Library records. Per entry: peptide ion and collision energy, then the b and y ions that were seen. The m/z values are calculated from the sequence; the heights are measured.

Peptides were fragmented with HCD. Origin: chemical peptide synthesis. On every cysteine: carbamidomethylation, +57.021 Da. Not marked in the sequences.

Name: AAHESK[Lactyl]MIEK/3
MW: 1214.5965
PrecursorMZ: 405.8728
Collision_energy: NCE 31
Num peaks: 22
143.081 6 b(2)+
147.113 100 y(1)+
205.095 1 b(4)++
248.611 1 b(5)++
260.644 6 y(4)++
276.155 47 y(2)+
280.140 34 b(3)+
348.669 27 b(6)++
360.702 1 y(5)++
389.239 61 y(3)+
409.183 53 b(4)+
414.189 3 b(7)++
496.215 22 b(5)+
520.280 73 y(4)+
537.268 10 y(8)++
572.787 13 y(9)++
696.331 33 b(6)+
720.396 3 y(5)+
807.428 3 y(6)+
827.372 20 b(7)+
936.471 3 y(7)+
940.456 3 b(8)+

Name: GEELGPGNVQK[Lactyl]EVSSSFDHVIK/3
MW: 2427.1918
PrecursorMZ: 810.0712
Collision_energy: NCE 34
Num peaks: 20
147.113 22 y(1)+
187.071 100 b(2)+
260.197 10 y(2)+
316.114 63 b(3)+
359.265 7 y(3)+
429.198 10 b(4)+
496.324 20 y(4)+
510.261 6 y(9)++
705.349 5 b(13)++
788.404 8 y(13)++
845.452 14 y(7)+
853.405 12 b(9)+
932.484 19 y(8)+
971.997 37 y(17)++
1000.508 32 y(18)++
1019.516 64 y(9)+
1118.584 26 y(10)+
1247.627 27 y(11)+
1447.743 24 y(12)+
1575.801 12 y(13)+

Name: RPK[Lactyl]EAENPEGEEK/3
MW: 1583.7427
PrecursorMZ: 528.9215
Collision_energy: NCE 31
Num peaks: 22
147.113 39 y(1)+
227.642 17 b(3)++
254.161 13 b(2)+
276.155 34 y(2)+
292.164 17 b(4)++
327.682 20 b(5)++
344.661 80 y(6)++
392.203 6 b(6)++
401.682 2 y(7)++
454.277 22 b(3)+
462.219 44 y(4)+
566.244 1 y(10)++
583.320 61 b(4)+
591.262 24 y(5)+
654.357 46 b(5)+
655.305 2 b(11)++
688.315 100 y(6)+
783.400 74 b(6)+
802.358 14 y(7)+
897.442 50 b(7)+
931.400 8 y(8)+
1002.437 1 y(9)+

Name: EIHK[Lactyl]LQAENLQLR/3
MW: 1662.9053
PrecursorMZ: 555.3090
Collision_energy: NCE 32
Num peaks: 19
175.119 70 y(1)+
243.134 20 b(2)+
288.203 36 y(2)+
290.658 12 b(4)++
347.200 28 b(5)++
380.193 19 b(3)+
411.229 8 b(6)++
416.262 55 y(3)+
529.346 22 y(4)+
580.309 15 b(4)+
643.389 100 y(5)+
693.393 35 b(5)+
711.397 12 y(11)++
772.431 36 y(6)+
821.452 17 b(6)+
843.468 54 y(7)+
892.489 7 b(7)+
1021.531 5 b(8)+
1135.574 9 b(9)+

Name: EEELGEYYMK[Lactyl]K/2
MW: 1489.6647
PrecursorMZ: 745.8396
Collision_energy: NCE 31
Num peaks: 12
147.113 36 y(1)+
259.092 81 b(2)+
347.229 100 y(2)+
388.135 28 b(3)+
478.269 53 y(3)+
558.241 3 b(5)+
641.333 31 y(4)+
804.396 41 y(5)+
933.439 21 y(6)+
990.460 96 y(7)+
1103.544 41 y(8)+
1232.587 12 y(9)+

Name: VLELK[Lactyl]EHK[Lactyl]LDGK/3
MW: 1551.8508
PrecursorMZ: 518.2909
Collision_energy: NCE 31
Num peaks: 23
147.113 23 y(1)+
204.134 100 y(2)+
213.160 51 b(2)+
319.161 27 y(3)+
342.202 7 b(3)+
385.214 3 y(6)++
432.245 11 y(4)+
449.735 1 y(7)++
455.286 1 b(4)+
461.256 1 b(7)++
549.793 28 y(8)++
606.335 46 y(9)++
632.361 15 y(5)+
655.403 1 b(5)+
670.856 74 y(10)++
675.369 2 b(10)++
727.398 55 y(11)++
769.420 27 y(6)+
898.463 28 y(7)+
921.504 1 b(7)+
1098.579 10 y(8)+
1211.663 5 y(9)+
1340.706 1 y(10)+

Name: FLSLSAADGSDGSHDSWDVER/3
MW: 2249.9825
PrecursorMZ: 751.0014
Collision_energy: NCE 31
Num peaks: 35
175.119 54 y(1)+
261.160 100 b(2)+
304.162 22 y(2)+
348.192 52 b(3)+
396.188 2 y(6)++
403.230 44 y(3)+
461.276 2 b(4)+
518.257 13 y(4)+
522.231 21 y(8)++
594.257 31 y(10)++
619.345 2 b(6)+
651.771 9 y(11)++
695.287 7 y(12)++
704.336 11 y(5)+
723.798 74 y(13)++
774.334 4 b(16)++
781.311 36 y(14)++
791.368 28 y(6)+
805.409 13 b(8)+
816.830 45 y(15)++
852.348 48 y(16)++
895.864 96 y(17)++
906.395 34 y(7)+
949.463 2 b(10)+
952.406 27 y(18)++
995.922 88 y(19)++
1043.454 18 y(8)+
1052.464 13 y(20)++
1130.486 11 y(9)+
1187.508 21 y(10)+
1302.535 25 y(11)+
1389.567 5 y(12)+
1446.588 18 y(13)+
1561.615 19 y(14)+
1632.652 2 y(15)+

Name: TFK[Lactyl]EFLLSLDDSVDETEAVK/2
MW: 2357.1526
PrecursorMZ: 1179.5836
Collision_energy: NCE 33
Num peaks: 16
147.113 59 y(1)+
246.181 22 y(2)+
449.239 78 b(3)+
547.309 31 y(5)+
578.282 57 b(4)+
676.351 27 y(6)+
725.350 22 b(5)+
791.378 33 y(7)+
838.435 19 b(6)+
890.447 19 y(8)+
977.479 22 y(9)+
1092.505 23 y(10)+
1207.532 40 y(11)+
1320.617 24 y(12)+
1407.649 100 y(13)+
1520.733 69 y(14)+

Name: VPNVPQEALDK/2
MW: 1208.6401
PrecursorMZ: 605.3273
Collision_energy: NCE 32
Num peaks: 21
147.113 36 y(1)+
197.128 26 b(2)+
262.140 25 y(2)+
288.155 1 y(5)++
311.171 80 b(3)+
352.185 1 y(6)++
400.711 5 y(7)++
410.240 14 b(4)+
446.261 7 y(4)+
507.293 2 b(5)+
555.793 32 y(10)++
575.304 4 y(5)+
703.362 5 y(6)+
764.394 1 b(7)+
800.415 100 y(7)+
835.431 4 b(8)+
899.483 12 y(8)+
948.515 2 b(9)+
1013.526 11 y(9)+
1063.542 4 b(10)+
1110.579 5 y(10)+